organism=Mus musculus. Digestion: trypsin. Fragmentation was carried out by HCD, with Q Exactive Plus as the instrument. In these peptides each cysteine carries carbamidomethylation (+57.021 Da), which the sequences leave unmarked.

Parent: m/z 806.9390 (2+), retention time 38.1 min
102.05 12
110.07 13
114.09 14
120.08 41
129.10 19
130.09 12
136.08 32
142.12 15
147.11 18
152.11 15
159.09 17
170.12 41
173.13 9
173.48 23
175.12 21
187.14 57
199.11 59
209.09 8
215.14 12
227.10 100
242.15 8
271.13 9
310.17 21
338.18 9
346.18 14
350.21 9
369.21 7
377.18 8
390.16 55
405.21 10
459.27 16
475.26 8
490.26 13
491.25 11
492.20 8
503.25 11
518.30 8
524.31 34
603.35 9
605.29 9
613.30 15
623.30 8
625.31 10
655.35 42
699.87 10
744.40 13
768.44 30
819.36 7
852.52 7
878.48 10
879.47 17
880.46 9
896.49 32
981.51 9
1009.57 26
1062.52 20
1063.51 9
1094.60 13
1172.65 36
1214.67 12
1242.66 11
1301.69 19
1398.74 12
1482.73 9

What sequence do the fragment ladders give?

The 2+ precursor at m/z 806.9390 corresponds to a neutral mass of 1611.863 Da.

y ladder, starting at 19.018 for water plus a proton, read from the C-terminus:
y1 147.11: +128.09 = K
y2 310.17: +163.06 = Y
y(n) 524.31: +214.14 = a gap, perhaps L/I + T
y(n) 655.35: +131.04 = M
y(n) 768.44: +113.09 = L/I
y(n) 896.49: +128.05 = Q
y(n) 1009.57: +113.08 = L/I
y(n) 1172.65: +163.08 = Y
y(n) 1301.69: +129.04 = E
y(n) 1398.74: +97.05 = P
Spacing between the final y ion and MH+: 214.13 = a gap, perhaps L/I + T

These singly charged ions give only part of the sequence: [gap 214.13]PEYLQLM[gap 214.14]YK. Mass does not tell L from I, so L stands for either.

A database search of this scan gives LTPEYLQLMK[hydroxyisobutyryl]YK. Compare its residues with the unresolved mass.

LT accounts for the 214.13 gap (calc. 214.132).
K[hydroxyisobutyryl] accounts for the 214.14 gap (calc. 214.132).
Total: 1611.858 Da calculated, 1611.863 Da from the precursor.

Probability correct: 90%
Assigned peaks: E immonium at 102.05; y(1)-H2O at 129.10; y(1)-NH3 at 130.09; Y immonium at 136.08; y(1) at 147.11; a(2) at 187.14; b(2) at 215.14; y(2) at 310.17; int PEY at 390.16; int YLQ at 405.21; int LMK[hydroxyisobutyryl] at 459.27; int PEYL at 503.25; int YLQL at 518.30; y(3) at 524.31; y(4) at 655.35; y(10)++ at 699.87; int PEYLQL at 744.40; y(5) at 768.44; y(6)-NH3 at 879.47; y(6) at 896.49; y(7) at 1009.57; y(8) at 1172.65; y(9) at 1301.69; y(10) at 1398.74; y(11)-NH3 at 1482.73